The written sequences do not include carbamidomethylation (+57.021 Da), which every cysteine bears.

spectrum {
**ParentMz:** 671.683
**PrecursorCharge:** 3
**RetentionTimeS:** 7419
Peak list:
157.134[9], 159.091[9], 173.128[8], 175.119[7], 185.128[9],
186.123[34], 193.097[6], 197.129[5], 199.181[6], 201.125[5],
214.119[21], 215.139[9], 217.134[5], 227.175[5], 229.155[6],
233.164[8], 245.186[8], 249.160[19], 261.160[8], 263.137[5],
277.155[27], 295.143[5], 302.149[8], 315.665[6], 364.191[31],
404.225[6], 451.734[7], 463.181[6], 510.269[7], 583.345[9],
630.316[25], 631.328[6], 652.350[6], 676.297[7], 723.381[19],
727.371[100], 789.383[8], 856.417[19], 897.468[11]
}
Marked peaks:
175.12 y1
404.23 y3
630.32 y5
315.67 y5++
727.37 y6
364.19 y6++
856.42 y7
214.12 b2
676.30 b6
789.38 b7
186.12 a2
157.13 AI-CO internal
185.13 AI internal
199.18 IL-CO internal
227.18 IL internal
463.18 FDEA internal
Peptide call: NVFDEAILAALEPPETQR
Estimated probability: 90%
Chemical formula: C89H141N23O30; Source protein: Cell division control protein 42 homolog (cdc42, Q52WY2); Neutral mass: 2012.027 Da; Stretches of unproven order: N1-V2, F3-A6, L8-L11, P14-E15, T16-Q17

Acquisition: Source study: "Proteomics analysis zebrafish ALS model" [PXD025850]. Species of origin: Danio rerio. Proteomics of 6 day old zebrafish larvae comparing a stable C9orf72 knockdown line (C9-miR, synthetic miRNA) with wild-type siblings. The study asks how reduced C9orf72 function alters the larval proteome in an ALS/FTD model. Proteins were cut into peptides with trypsin. What were the spectra measured on? Q Exactive.